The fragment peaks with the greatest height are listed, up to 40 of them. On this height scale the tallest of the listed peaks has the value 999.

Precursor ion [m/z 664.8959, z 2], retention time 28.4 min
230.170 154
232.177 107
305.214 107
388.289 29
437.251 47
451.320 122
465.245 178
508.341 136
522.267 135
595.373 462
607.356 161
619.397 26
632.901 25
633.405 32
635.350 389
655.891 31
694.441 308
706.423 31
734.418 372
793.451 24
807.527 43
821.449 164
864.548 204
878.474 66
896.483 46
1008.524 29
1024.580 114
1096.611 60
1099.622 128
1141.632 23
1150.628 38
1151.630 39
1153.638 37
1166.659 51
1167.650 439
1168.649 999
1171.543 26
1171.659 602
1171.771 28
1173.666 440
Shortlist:
- (+304.21)-C(+57.02)GIVSGK(+304.21) [0.99]
Modified residues: a TMTpro tag on the N-terminus, carbamidomethylation on C1 and a TMTpro tag on K7
Calculated mass: 1327.7779 Da
Error: -0.5 ppm
Share of listed intensity explained: 46%
Bond coverage: 6 of 6
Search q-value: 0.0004
Source protein: Voltage-gated potassium channel subunit beta-2 (Kcnab2, P62482)
Position in protein: 248-254
Species: Mus musculus
Order taken from the database: none
Peaks accounted for: 305.214 -> tag ion, 437.251 -> a1, 451.320 -> y1, 465.245 -> b1, 508.341 -> y2, 522.267 -> b2, 595.373 -> y3, 607.356 -> a3, 635.350 -> b3, 655.891 -> prec-H2O++, 694.441 -> y4, 706.423 -> a4, 734.418 -> b4, 793.451 -> a5, 807.527 -> y5, 821.449 -> b5, 864.548 -> y6, 878.474 -> b6

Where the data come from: Sample origin: Mus musculus. Digested with trypsin. Fragmentation method: HCD.